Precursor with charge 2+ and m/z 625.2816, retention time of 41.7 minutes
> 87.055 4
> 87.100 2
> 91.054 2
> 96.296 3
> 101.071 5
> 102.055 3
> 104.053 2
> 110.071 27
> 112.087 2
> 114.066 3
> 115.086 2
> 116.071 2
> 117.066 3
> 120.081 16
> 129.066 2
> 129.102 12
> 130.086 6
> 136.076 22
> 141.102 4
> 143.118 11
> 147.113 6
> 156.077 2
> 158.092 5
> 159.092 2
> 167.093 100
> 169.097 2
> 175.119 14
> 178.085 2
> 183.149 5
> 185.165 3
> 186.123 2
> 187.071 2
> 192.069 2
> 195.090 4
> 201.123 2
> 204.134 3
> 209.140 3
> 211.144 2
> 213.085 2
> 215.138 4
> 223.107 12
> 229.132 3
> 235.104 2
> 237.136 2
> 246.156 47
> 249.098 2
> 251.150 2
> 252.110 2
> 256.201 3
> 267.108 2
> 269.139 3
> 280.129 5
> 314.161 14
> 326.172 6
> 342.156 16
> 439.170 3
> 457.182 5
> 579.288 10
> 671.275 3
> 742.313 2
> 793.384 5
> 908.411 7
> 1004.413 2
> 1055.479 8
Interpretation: H[Carbamidomethyl]FDVDAFDAR
Est. probability: 0.45
Alternatives: [Carbamidomethyl]-HFDVDAFDAR (confidence 0.45)
Localization is not certain.
From protein: Peptidase T (pepT, P65804)
Location: 181-190
Identified fragments under the best match: 167.093 is a1; 246.156 is y2; 110.071 is imm H; 120.081 is imm F; 342.156 is b2; 175.119 is y1; 314.161 is a2; 579.288 is y5; 1055.479 is y9; 908.411 is y8; 158.092 is y1-NH3; 793.384 is y7; 457.182 is b3; 439.170 is b3-H2O; 229.132 is y2-NH3; 671.275 is b5; 742.313 is b6; 112.087 is imm R-NH3; 1004.413 is b8; 187.071 is DA internal

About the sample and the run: organism=Escherichia coli. The sample was digested using trypsin. Acquisition details: instrument Q Exactive, fragmentation HCD.